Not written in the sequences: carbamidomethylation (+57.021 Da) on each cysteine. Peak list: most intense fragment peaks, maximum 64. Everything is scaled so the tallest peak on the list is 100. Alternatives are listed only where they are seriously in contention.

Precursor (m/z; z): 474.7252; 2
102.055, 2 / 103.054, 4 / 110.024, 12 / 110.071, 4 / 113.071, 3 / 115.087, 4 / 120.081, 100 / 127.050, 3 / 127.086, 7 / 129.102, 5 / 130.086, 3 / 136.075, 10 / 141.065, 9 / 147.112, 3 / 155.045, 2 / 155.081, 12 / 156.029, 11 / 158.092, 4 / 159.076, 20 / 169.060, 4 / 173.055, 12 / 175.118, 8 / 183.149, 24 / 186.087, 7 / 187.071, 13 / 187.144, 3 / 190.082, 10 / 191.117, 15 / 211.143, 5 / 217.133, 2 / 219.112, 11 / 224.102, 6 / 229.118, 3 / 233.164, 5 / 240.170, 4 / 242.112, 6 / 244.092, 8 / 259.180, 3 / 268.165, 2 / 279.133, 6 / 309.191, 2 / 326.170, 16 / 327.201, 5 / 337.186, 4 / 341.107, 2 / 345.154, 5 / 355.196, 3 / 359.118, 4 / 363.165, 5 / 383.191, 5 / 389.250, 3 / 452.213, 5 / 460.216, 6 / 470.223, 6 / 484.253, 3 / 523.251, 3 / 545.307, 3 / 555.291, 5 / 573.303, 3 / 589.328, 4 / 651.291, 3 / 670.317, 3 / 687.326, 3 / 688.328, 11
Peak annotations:
- 190.082: y2
- 219.112: b2
- 363.165: b4
- 460.216: b5
- 573.303: b6
- 688.328: b7
- 173.055: y2-17
- 244.092: y3-17
- 359.118: y4-17
- 345.154: b4-18
- 555.291: b6-18
- 670.317: b7-18
- 191.117: a2
- 545.307: a6
- 127.086: int(GP-28)
- 141.065: int(AS-18)
- 155.081: int(GP)
- 158.092: int(AN-28)
- 159.076: int(AS)
- 183.149: int(PI-28)
- 186.087: int(AN)
- 187.071: int(DA)
- 211.143: int(PI)
- 224.102: int(SGP-18)
- 229.118: int(ID)
- 242.112: int(SGP)
- 268.165: int(GPI)
- 326.170: int(PID)
- 355.196: int(SGPI)
- 383.191: int(GPID)
- 120.081: immonium F
Hits: {"FASGPIDANG": 0.99}
Modifications: none; Calculated monoisotopic mass: 947.4349 Da; Precursor neutral mass: 947.436 Da; Termini: one end was not made by the enzyme; Order not fixed by the main ion series: F1-A2, S3-G4, N9-G10

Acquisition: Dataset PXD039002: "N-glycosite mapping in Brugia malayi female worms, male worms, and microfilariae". Species of origin: Brugia malayi. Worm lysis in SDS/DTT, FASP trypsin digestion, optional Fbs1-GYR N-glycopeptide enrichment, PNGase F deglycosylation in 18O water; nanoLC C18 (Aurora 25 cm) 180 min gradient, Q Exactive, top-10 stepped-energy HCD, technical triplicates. Sample details: material: microfilariae; time: microfilariae; treatment: PNGase F deglycosylation in 18O water; extract: total tryptic peptides (no enrichment). The protease used was trypsin. Fragment spectra were generated by HCD and measured on Q Exactive.